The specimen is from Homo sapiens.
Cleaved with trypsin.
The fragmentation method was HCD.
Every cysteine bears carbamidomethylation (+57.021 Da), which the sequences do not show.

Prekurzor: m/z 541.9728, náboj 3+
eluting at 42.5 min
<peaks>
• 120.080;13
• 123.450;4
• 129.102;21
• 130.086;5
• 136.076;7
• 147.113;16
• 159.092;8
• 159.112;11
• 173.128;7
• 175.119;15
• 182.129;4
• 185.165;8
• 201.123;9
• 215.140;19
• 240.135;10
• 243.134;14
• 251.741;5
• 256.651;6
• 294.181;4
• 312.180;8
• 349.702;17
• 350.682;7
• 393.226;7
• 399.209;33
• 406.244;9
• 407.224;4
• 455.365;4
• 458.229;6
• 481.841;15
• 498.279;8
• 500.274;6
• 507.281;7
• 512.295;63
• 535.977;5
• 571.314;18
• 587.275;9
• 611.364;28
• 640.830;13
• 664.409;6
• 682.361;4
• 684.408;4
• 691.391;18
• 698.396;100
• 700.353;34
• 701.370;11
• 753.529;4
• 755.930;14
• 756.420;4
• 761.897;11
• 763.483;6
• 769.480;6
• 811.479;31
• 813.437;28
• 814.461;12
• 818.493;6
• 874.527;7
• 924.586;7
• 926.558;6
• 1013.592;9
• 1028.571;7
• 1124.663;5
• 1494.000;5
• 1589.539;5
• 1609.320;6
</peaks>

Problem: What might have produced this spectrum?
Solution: IEKEAEILSVLSHR
Estimated confidence: high

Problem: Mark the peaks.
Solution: internal-LS-CO 173.128 | y1 175.119 | internal-LS 201.123 | a2 215.140 | b2 243.134 | y4++ 256.651 | y2 312.180 | y6++ 349.702 | b6++ 350.682 | y3 399.209 | y7++ 406.244 | b7++ 407.224 | internal-EKEA 458.229 | b9-H2O++ 498.279 | b4 500.274 | b9++ 507.281 | y4 512.295 | prec-H2O+++ 535.977 | b5 571.314 | y5 611.364 | y12++ 691.391 | y6 698.396 | b6 700.353 | y7 811.479 | b7 813.437